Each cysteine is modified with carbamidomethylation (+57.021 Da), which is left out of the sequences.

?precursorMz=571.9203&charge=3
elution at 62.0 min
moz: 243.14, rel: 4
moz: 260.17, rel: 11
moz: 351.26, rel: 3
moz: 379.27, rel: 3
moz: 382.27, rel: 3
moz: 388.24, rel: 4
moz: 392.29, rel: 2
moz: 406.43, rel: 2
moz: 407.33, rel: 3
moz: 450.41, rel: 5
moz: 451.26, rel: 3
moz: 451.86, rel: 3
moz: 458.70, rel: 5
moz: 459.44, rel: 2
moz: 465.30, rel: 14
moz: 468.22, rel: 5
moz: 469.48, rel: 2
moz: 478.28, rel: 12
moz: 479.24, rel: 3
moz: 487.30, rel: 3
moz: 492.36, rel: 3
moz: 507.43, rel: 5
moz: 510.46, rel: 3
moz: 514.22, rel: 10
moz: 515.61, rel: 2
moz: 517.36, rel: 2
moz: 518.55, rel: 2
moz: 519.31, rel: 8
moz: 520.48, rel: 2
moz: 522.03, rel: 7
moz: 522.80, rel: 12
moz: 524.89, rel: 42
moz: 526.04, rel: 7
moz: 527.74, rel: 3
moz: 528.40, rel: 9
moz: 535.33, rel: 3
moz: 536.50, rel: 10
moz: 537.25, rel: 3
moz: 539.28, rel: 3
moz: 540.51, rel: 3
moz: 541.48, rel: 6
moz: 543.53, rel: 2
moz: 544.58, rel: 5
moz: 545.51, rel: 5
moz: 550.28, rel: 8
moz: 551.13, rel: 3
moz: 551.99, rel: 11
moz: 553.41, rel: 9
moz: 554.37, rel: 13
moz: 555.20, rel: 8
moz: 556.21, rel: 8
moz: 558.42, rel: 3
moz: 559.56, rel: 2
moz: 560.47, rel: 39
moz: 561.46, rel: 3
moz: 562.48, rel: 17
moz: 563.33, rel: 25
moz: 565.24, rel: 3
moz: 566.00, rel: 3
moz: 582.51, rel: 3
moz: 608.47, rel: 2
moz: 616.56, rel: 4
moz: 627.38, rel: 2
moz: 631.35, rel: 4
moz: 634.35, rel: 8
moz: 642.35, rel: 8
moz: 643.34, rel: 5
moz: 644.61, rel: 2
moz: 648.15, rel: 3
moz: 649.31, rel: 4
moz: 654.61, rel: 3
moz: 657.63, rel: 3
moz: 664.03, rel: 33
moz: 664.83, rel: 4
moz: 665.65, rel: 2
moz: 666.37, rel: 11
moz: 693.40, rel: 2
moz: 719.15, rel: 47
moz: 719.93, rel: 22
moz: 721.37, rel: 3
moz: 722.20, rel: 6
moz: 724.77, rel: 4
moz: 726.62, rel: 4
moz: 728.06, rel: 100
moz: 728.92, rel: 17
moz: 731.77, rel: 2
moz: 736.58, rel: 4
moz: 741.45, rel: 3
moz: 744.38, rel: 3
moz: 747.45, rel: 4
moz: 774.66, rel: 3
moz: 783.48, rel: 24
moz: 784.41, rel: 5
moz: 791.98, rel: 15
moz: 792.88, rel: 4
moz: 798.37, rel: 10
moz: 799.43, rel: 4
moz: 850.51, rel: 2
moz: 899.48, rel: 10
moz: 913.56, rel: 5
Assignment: MQQYDLHGVSYGCR 0.99
Mods: only the fixed ones; Formula: C72H108N22O23S2; Monoisotopic mass: 1712.7399 Da; Error: -0.5 ppm; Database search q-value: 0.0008; Residues whose order the peaks leave open: Y4-D5, L6-H7, S10-Y11, G12-R14
Fragment ions: y12²⁺ at 728.06, y12-H2O²⁺ at 719.15, y9²⁺ at 524.89, y11²⁺ at 664.03, y13²⁺ at 791.98, b8-H2O²⁺ at 478.28, b2 at 260.17, b5 at 666.37, y7 at 798.37, y5 at 642.35, b3 at 388.24, y7+i at 799.43, y6 at 741.45, y3 at 392.29

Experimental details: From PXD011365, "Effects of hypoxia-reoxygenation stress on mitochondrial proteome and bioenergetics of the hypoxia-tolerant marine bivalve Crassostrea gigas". The specimen is from Magallana gigas. Experimental condition: material: gill mitochondria; extract: phosphoprotein-enriched mitochondrial proteins. Enzyme used for proteolysis: trypsin. Ions fragmented via CID. Fragments were measured at unit resolution, so match them within 0.5 m/z.